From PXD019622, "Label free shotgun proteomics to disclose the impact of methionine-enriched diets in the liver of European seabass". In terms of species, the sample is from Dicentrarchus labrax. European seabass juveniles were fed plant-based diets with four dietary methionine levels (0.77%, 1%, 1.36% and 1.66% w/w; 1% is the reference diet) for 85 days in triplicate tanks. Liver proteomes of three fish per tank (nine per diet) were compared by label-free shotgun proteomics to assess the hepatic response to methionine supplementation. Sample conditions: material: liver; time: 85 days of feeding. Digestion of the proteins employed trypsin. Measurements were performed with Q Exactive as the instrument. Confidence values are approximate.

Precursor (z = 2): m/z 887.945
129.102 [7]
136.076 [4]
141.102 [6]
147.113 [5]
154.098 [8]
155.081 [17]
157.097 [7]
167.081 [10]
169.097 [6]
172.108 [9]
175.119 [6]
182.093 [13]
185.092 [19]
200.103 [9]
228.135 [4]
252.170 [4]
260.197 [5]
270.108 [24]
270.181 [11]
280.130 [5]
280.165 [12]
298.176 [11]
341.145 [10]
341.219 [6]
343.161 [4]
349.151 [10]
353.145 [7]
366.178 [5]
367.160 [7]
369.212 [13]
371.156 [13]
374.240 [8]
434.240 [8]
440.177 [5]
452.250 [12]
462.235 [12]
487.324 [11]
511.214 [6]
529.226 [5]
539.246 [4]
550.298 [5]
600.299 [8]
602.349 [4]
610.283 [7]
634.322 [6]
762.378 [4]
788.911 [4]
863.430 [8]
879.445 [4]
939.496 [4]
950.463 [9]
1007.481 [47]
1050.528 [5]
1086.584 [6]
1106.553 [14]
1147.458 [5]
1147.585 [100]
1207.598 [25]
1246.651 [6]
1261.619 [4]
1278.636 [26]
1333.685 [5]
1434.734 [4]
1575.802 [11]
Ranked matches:
1) APGDTSVPSTNLQNAFR (prob. 90%)
Mods: none; Intensity explained: 31%; Backbone bonds with an ion: 7 of 16; Observed mass: 1773.875 Da; Order not fixed by the main ion series: A1-P2, G3-D4, S9-F16
Annotation:
141.102 a2
169.097 b2
175.119 y1
270.108 int PGD
341.145 b4
371.156 int PGDT
511.214 b6-H2O
529.226 b6
610.283 b7-H2O
1050.528 y9
1147.585 y10
1246.651 y11
1333.685 y12
1434.734 y13
Looks chimeric with: QAPSIATVGSTC(cam)DLNLK, charge 2, m/z 887.95; its peaks: y1 147.113, b2 200.103, y2 260.197, y3 374.240, y4 487.324, y5 602.349, y6 762.378, y7 863.430, y8 950.463, y9 1007.481, y10 1106.553, y11 1207.598, y12 1278.636, y15 1575.802